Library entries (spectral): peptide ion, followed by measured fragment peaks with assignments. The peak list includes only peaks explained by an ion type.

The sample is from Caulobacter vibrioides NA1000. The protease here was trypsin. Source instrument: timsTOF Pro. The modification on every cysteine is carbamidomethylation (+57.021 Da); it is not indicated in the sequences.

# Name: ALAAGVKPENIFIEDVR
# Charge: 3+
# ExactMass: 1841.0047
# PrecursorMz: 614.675
#Mass | Rel. Int. | annotation
256.16 | 0.076 | b3
274.19 | 0.340 | y2
285.19 | 0.046 | internal GVK
299.17 | 0.051 | internal AAGV
327.20 | 0.029 | b4
389.21 | 0.081 | y3
455.30 | 0.044 | a6
469.24 | 0.029 | internal KPEN
483.29 | 0.032 | b6
500.25 | 0.035 | y4-18
518.26 | 0.412 | y4
631.34 | 0.537 | y5
721.38 | 0.029 | y12-17^2+
778.41 | 0.608 | y6
891.49 | 0.109 | y7
951.53 | 0.194 | b10
1005.54 | 0.044 | y8
1036.61 | 0.040 | a11
1064.61 | 0.116 | b11
1134.58 | 0.052 | y9
1213.63 | 0.030 | y10-18
1231.63 | 0.452 | y10
1341.71 | 0.041 | y11-18
1359.72 | 0.258 | y11
1497.80 | 0.027 | y13-18
1515.82 | 0.303 | y13
1586.86 | 0.375 | y14
1639.87 | 0.077 | y15-18
1657.89 | 1.000 | y15
//
Posterior probability: 99%

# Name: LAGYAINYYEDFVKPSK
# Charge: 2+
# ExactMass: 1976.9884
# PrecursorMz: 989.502
#Mass | Rel. Int. | annotation
242.15 | 0.019 | b3
292.13 | 0.048 | internal AGY
313.19 | 0.014 | y3-18
331.20 | 0.154 | y3
363.16 | 0.063 | internal AGYA
377.22 | 0.122 | a4
405.21 | 0.029 | b4
441.28 | 0.016 | y4-18
448.26 | 0.044 | a5
459.29 | 0.168 | y4
476.25 | 0.128 | b5
561.34 | 0.083 | a6
589.33 | 0.064 | b6
685.37 | 0.015 | b7-18
703.39 | 0.031 | b7
705.43 | 0.031 | y6
949.50 | 0.102 | y8
1112.57 | 0.037 | y9
1275.64 | 0.045 | y10
1389.67 | 0.022 | y11
1502.76 | 0.012 | y12
1793.87 | 0.128 | y15
1978.00 | 1.000 | precursor
//
Posterior probability: 99%

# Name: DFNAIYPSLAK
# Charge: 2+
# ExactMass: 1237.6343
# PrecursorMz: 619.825
#Mass | Rel. Int. | annotation
235.11 | 0.204 | a2
377.15 | 0.342 | b3
448.18 | 0.096 | b4
515.32 | 0.734 | y5
660.37 | 0.142 | y6-18
678.38 | 1.000 | y6
791.47 | 0.667 | y7
862.50 | 0.203 | y8
976.55 | 0.226 | y9
//
Posterior probability: 99%